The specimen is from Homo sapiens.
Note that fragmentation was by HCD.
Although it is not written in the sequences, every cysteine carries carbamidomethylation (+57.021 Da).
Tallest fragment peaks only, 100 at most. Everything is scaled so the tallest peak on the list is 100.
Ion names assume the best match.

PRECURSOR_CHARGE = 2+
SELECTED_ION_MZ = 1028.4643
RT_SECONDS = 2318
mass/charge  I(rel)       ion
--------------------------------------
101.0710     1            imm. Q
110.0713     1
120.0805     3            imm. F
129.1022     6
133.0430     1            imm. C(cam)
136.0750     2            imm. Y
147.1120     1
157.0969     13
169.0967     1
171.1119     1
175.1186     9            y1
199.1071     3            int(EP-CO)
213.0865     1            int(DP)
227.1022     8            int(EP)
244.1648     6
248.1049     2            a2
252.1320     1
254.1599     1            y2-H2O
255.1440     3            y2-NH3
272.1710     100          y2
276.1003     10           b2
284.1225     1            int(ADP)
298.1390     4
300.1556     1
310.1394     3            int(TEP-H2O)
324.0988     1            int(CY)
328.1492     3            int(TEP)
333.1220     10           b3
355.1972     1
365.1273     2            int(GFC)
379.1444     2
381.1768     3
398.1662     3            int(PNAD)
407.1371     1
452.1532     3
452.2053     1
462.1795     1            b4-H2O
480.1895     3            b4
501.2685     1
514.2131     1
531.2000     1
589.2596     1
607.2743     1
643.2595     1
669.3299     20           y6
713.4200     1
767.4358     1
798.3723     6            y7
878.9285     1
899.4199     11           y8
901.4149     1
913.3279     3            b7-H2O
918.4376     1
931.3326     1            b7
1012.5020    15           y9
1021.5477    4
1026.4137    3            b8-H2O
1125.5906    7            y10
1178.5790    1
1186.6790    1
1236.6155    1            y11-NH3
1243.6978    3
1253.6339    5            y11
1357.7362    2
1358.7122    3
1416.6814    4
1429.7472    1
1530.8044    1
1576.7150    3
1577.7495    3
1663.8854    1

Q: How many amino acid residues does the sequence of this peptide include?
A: The peptide is 17 residues long.

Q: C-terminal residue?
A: That is arginine (R).

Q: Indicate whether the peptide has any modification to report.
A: Yes, this peptide has carbamylation on the N-terminus.

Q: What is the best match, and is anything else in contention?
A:
1. [Carbamyl]-TMGFCYQILTEPNADPR | 99%

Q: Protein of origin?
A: Importin-7 (IPO7, O95373), residues 411 to 427.

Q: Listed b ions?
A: b2, b3, b4 and b7.

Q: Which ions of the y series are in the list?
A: y1, y2, y6, y7, y8, y9, y10 and y11.

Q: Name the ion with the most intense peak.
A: The peak at m/z 272.1710 is y2: the last 2 residues (PR), charge 1+.